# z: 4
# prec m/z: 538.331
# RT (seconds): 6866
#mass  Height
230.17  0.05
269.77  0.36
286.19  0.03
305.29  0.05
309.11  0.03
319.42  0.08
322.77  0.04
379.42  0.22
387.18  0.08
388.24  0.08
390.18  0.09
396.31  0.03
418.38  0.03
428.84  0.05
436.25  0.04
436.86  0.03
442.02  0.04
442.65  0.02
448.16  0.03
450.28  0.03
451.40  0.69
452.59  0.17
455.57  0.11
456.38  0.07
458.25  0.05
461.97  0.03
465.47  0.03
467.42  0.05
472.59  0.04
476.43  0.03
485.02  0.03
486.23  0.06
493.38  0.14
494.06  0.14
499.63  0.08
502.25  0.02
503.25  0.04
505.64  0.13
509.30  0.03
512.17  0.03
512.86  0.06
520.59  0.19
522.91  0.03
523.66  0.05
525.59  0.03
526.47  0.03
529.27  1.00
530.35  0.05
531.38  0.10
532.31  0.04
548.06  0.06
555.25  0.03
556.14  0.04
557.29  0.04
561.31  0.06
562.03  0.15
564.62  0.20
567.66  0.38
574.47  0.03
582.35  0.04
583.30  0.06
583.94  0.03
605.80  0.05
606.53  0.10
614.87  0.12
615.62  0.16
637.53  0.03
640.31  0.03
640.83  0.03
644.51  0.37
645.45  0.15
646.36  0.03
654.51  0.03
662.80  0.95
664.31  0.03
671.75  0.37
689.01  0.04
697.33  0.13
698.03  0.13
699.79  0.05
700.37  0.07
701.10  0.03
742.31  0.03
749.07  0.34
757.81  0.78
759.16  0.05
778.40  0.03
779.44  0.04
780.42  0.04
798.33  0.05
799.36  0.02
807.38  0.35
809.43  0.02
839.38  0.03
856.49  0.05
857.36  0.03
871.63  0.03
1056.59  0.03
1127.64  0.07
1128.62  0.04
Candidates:
1. [TMTpro]-LLLINNAATLGDVSK[TMTpro] (prob. 99%)
Bonds covered: 13 of 14
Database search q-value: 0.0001
Protein: Sepiapterin reductase (Spr, Q64105)
Position in protein: 96-110
Precursor neutral mass: 2149.295 Da
Ions assigned:
  269.77 y2^2+
  379.42 b4^2+
  390.18 a1
  418.38 b1
  451.40 y1
  452.59 y1 13C
  493.38 b6^2+
  529.27 b7^2+
  531.38 b2
  532.31 b2 13C
  564.62 b8^2+
  614.87 b9^2+
  637.53 y3
  644.51 b3
  645.45 b3 13C
  662.80 b10-H2O^2+
  671.75 b10^2+
  697.33 y11^2+
  757.81 b12^2+
  807.38 b13^2+
  809.43 y5
  871.63 b5
  1056.59 b7
  1127.64 b8
  1128.62 b8 13C

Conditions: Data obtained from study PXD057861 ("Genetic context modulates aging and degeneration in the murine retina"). Origin (species): Mus musculus. Experimental condition: material: retina; mixed conditions: nine mouse strains at 4, 12 and 18 months, both sexes, plus pooled carrier channel. Cleavage enzyme: trypsin. Spectra were recorded on Orbitrap Eclipse using CID fragmentation. Fragment m/z values are accurate only to about 0.5.